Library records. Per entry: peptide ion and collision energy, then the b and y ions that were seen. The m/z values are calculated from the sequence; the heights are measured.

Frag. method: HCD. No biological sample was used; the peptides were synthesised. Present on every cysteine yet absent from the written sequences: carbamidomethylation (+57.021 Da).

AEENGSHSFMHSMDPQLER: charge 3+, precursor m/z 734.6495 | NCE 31
x 175.119 y 143 label y1
x 201.087 y 203 label b2
x 556.761 y 99 label y9 2+
x 614.246 y 27 label b11 2+
x 642.357 y 1000 label y5
x 657.762 y 26 label b12 2+
x 739.332 y 45 label y12 2+
x 757.384 y 94 label y6
x 780.796 y 89 label b14 2+
x 807.861 y 35 label y13 2+
x 851.377 y 34 label y14 2+
x 879.888 y 98 label y15 2+
x 888.424 y 125 label y7
x 936.909 y 43 label y16 2+
x 959.385 y 27 label b9
x 975.456 y 261 label y8
x 1001.431 y 129 label y17 2+
x 1090.426 y 43 label b10
x 1112.515 y 107 label y9

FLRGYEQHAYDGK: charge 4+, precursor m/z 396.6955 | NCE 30
x 147.113 y 187 label y1
x 204.134 y 1000 label y2
x 209.134 y 20 label b3 2+
x 319.161 y 219 label y3
x 345.664 y 147 label y6 2+
x 368.186 y 17 label b9 3+
x 441.874 y 139 label y11 3+
x 479.569 y 578 label y12 3+
x 482.225 y 268 label y4
x 516.257 y 106 label b8 2+
x 551.775 y 65 label b9 2+
x 553.262 y 455 label y5
x 584.257 y 42 label y10 2+
x 637.346 y 58 label b5
x 690.321 y 158 label y6
x 766.388 y 96 label b6
x 894.447 y 149 label b7

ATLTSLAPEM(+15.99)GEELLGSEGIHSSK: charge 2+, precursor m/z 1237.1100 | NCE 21
x 321.177 y 157 label y3
x 387.224 y 69 label b4
x 458.236 y 219 label y4
x 587.340 y 179 label b6
x 628.341 y 140 label y6
x 658.377 y 448 label b7
x 757.384 y 69 label y7
x 844.416 y 60 label y8
x 901.437 y 316 label y9
x 908.425 y 455 label y17 2+
x 943.944 y 337 label y18 2+
x 1000.486 y 168 label y19 2+
x 1014.521 y 80 label y10
x 1044.002 y 178 label y20 2+
x 1094.526 y 123 label y21 2+
x 1120.541 y 55 label b22 2+
x 1256.648 y 85 label y12
x 1442.712 y 104 label y14
x 1572.783 y 129 label b15
x 1589.748 y 75 label y15
x 1815.843 y 1000 label y17
x 1886.880 y 220 label y18

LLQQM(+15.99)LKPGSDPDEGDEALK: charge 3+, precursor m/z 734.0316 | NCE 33
x 147.113 y 202 label y1
x 227.175 y 266 label b2
x 260.197 y 85 label y2
x 331.234 y 98 label y3
x 355.234 y 105 label b3
x 460.277 y 166 label y4
x 483.293 y 32 label b4
x 487.227 y 457 label y9 2+
x 630.328 y 38 label b5
x 632.325 y 196 label y6
x 665.294 y 371 label y13 2+
x 729.341 y 237 label y14 2+
x 761.368 y 313 label y7
x 859.401 y 229 label y16 2+
x 876.395 y 177 label y8
x 923.430 y 178 label y17 2+
x 970.949 y 29 label b18 2+
x 973.447 y 1000 label y9
x 987.460 y 163 label y18 2+
x 1088.474 y 39 label y10
x 1329.580 y 614 label y13

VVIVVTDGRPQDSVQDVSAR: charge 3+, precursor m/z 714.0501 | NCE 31
x 175.119 y 53 label y1
x 199.144 y 604 label b2
x 246.156 y 9 label y2
x 312.228 y 404 label b3
x 333.188 y 24 label y3
x 411.297 y 143 label b4
x 432.257 y 200 label y4
x 510.365 y 18 label b5
x 547.283 y 26 label y5
x 601.294 y 34 label y11 2+
x 675.342 y 38 label y6
x 679.345 y 14 label y12 2+
x 707.855 y 548 label y13 2+
x 765.369 y 177 label y14 2+
x 774.410 y 16 label y7
x 815.893 y 660 label y15 2+
x 861.442 y 145 label y8
x 865.427 y 1000 label y16 2+
x 914.961 y 726 label y17 2+
x 939.562 y 12 label b9
x 971.503 y 541 label y18 2+
x 976.469 y 21 label y9
x 1021.037 y 25 label y19 2+
x 1104.528 y 8 label y10
x 1201.581 y 74 label y11

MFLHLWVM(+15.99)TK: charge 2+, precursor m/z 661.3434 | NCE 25
x 147.113 y 578 label y1
x 248.160 y 174 label y2
x 279.116 y 335 label b2
x 392.200 y 237 label b3
x 465.747 y 757 label y7 2+
x 522.289 y 621 label y8 2+
x 529.259 y 332 label b4
x 642.343 y 606 label b5
x 680.344 y 716 label y5
x 793.428 y 1000 label y6
x 930.487 y 277 label y7

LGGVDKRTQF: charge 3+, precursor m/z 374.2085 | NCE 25
x 166.086 y 37 label y1
x 171.113 y 27 label b2
x 228.134 y 4 label b3
x 294.145 y 6 label y2
x 340.198 y 39 label y5 2+
x 395.193 y 4 label y3
x 397.711 y 44 label y6 2+
x 414.240 y 3 label b8 2+
x 447.246 y 27 label y7 2+
x 475.756 y 138 label y8 2+
x 478.270 y 6 label b9 2+
x 504.267 y 1000 label y9 2+
x 551.294 y 24 label y4
x 679.389 y 43 label y5
x 794.416 y 58 label y6

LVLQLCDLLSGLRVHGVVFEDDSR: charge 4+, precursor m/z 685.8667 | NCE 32
x 175.119 y 70 label y1
x 213.160 y 929 label b2
x 262.151 y 869 label y2
x 326.244 y 111 label b3
x 377.178 y 123 label y3
x 384.662 y 57 label y6 2+
x 454.302 y 88 label b4
x 492.205 y 148 label y4
x 580.770 y 51 label y10 2+
x 595.980 y 38 label y16 3+
x 621.247 y 261 label y5
x 630.304 y 38 label y11 2+
x 672.017 y 62 label y18 3+
x 708.355 y 68 label y12 2+
x 725.360 y 248 label y19 3+
x 763.055 y 447 label y20 3+
x 764.897 y 51 label y13 2+
x 768.316 y 510 label y6
x 793.408 y 313 label y14 2+
x 805.741 y 104 label y21 3+
x 836.924 y 1000 label y15 2+
x 842.444 y 96 label b7
x 843.436 y 353 label y22 3+
x 867.384 y 287 label y7
x 893.466 y 564 label y16 2+
x 950.008 y 314 label y17 2+
x 966.453 y 54 label y8
x 1007.521 y 444 label y18 2+
x 1023.474 y 157 label y9
x 1087.537 y 508 label y19 2+
x 1144.079 y 660 label y20 2+

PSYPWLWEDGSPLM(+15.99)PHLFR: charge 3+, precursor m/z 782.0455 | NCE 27
x 175.119 y 159 label y1
x 185.092 y 412 label b2
x 322.187 y 140 label y2
x 335.195 y 207 label y5 2+
x 348.155 y 287 label b3
x 408.713 y 96 label y6 2+
x 435.271 y 91 label y3
x 513.781 y 473 label y8 2+
x 585.808 y 77 label y10 2+
x 631.287 y 160 label b5
x 643.322 y 122 label y11 2+
x 669.383 y 1000 label y5
x 707.843 y 145 label y12 2+
x 744.372 y 384 label b6
x 800.882 y 472 label y13 2+
x 816.419 y 203 label y6
x 857.424 y 161 label y14 2+
x 930.451 y 176 label b7
x 950.464 y 90 label y15 2+
x 998.991 y 626 label y16 2+
x 1026.555 y 466 label y8
x 1059.493 y 89 label b8
x 1080.522 y 142 label y17 2+
x 1124.038 y 104 label y18 2+
x 1285.636 y 139 label y11
x 1414.678 y 136 label y12

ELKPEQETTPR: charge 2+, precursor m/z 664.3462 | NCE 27
x 175.119 y 12 label y1
x 243.134 y 16 label b2
x 272.172 y 43 label y2
x 371.229 y 46 label b3
x 373.219 y 20 label y3
x 474.267 y 13 label y4
x 479.235 y 55 label y8 2+
x 543.283 y 294 label y9 2+
x 599.825 y 102 label y10 2+
x 603.310 y 23 label y5
x 731.368 y 54 label y6
x 860.411 y 18 label y7
x 957.464 y 1000 label y8
x 1085.559 y 35 label y9

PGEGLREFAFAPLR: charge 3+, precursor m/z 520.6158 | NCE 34
x 155.081 y 72 label b2
x 175.119 y 73 label y1
x 193.132 y 19 label y3 2+
x 228.650 y 5 label y4 2+
x 284.124 y 27 label b3
x 288.203 y 6 label y2
x 302.184 y 4 label y5 2+
x 305.669 y 9 label b6 2+
x 341.146 y 5 label b4
x 370.190 y 21 label b7 2+
x 385.256 y 106 label y3
x 443.725 y 28 label b8 2+
x 454.230 y 2 label b5
x 456.293 y 74 label y4
x 479.243 y 44 label b9 2+
x 552.777 y 16 label b10 2+
x 553.809 y 13 label y9 2+
x 588.296 y 13 label b11 2+
x 603.361 y 83 label y5
x 610.351 y 21 label y10 2+
x 636.822 y 1 label b12 2+
x 638.862 y 191 label y11 2+
x 674.398 y 41 label y6
x 703.383 y 207 label y12 2+
x 731.894 y 1000 label y13 2+
x 739.373 y 9 label b7
x 821.467 y 17 label y7
x 886.442 y 9 label b8
x 950.509 y 18 label y8
x 957.479 y 34 label b9
x 1104.547 y 8 label b10
x 1175.584 y 7 label b11

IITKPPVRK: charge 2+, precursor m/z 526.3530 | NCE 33
x 147.113 y 8 label y1
x 227.175 y 156 label b2
x 298.698 y 110 label y5 2+
x 328.223 y 48 label b3
x 362.745 y 51 label y6 2+
x 413.269 y 65 label y7 2+
x 453.300 y 21 label b8 2+
x 456.318 y 6 label b4
x 469.811 y 80 label y8 2+
x 499.335 y 57 label y4
x 553.371 y 7 label b5
x 596.388 y 1000 label y5
x 724.483 y 110 label y6
x 825.531 y 492 label y7
x 938.615 y 29 label y8

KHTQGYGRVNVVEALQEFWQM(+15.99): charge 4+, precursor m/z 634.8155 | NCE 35
x 166.053 y 1000 label y1
x 266.161 y 121 label b2
x 294.112 y 222 label y2
x 381.200 y 23 label b10 3+
x 414.223 y 47 label b11 3+
x 447.246 y 34 label b12 3+
x 480.191 y 160 label y3
x 490.260 y 94 label b13 3+
x 495.267 y 75 label b4
x 513.939 y 17 label b14 3+
x 514.275 y 21 label b9 2+
x 571.297 y 193 label b10 2+
x 620.831 y 510 label b11 2+
x 627.260 y 52 label y4
x 637.334 y 21 label b17 3+
x 670.365 y 295 label b12 2+
x 734.886 y 711 label b13 2+
x 748.383 y 52 label b19 3+
x 770.405 y 935 label b14 2+
x 791.070 y 23 label b20 3+
x 826.947 y 317 label b15 2+
x 890.976 y 135 label b16 2+
x 955.498 y 184 label b17 2+
x 1029.032 y 61 label b18 2+